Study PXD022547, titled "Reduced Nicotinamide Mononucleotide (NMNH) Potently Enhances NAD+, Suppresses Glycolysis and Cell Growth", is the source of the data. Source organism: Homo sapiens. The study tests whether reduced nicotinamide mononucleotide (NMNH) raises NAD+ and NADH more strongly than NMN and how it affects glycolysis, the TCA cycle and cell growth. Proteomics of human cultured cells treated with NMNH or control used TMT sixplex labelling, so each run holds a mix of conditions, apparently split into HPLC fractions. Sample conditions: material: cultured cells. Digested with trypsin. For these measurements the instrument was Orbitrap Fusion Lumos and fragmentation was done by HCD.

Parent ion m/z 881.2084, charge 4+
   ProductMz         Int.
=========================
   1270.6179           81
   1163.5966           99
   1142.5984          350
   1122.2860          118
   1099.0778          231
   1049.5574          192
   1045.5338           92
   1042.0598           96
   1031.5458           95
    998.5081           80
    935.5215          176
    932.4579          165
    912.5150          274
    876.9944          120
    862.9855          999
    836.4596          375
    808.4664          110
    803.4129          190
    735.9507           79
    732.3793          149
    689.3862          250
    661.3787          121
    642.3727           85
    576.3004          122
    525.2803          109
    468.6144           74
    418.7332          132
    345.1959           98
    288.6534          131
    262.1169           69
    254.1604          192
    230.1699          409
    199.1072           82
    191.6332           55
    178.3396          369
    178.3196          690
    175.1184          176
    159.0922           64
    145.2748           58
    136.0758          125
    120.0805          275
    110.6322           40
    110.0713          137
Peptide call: RPHNAIFVNFEDEEVPK[TMT6plex]QPLEAAAQTWR (99%)
PTMs: a TMT 6/10/11-plex tag on K17; Formula: C156[13C]4H242N43[15N]O46; Calculated monoisotopic mass: 3520.8054 Da; Bond coverage: 16 of 27; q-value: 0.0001; From protein: General transcription factor 3C polypeptide 5 (GTF3C5, Q9Y5Q8); Protein positions: 212-239; Species: Homo sapiens; Precursor neutral mass: 3520.804 Da; Order not fixed by the main ion series: R1-P2, H3-A5, D12-E14, P16-Q18, A23-W27
Identified fragments: y13^2 at 862.9855, whole tag at 230.1699, b7 at 836.4596, y10 at 1142.5984, imm. F at 120.0805, y14^2 at 912.5150, b6 at 689.3862, y17^2 at 1099.0778, b2 at 254.1604, b9 at 1049.5574, y7 at 803.4129, y1 at 175.1184, b8 at 935.5215, y8 at 932.4579, y6 at 732.3793, imm. H at 110.0713, b7^2 at 418.7332, b5^2 at 288.6534, b5 at 576.3004, b9^2 at 525.2803, y18^2 at 1163.5966, b6^2 at 345.1959, b9-H2O at 1031.5458, y9 at 1045.5338, internal NF at 262.1169, imm. W at 159.0922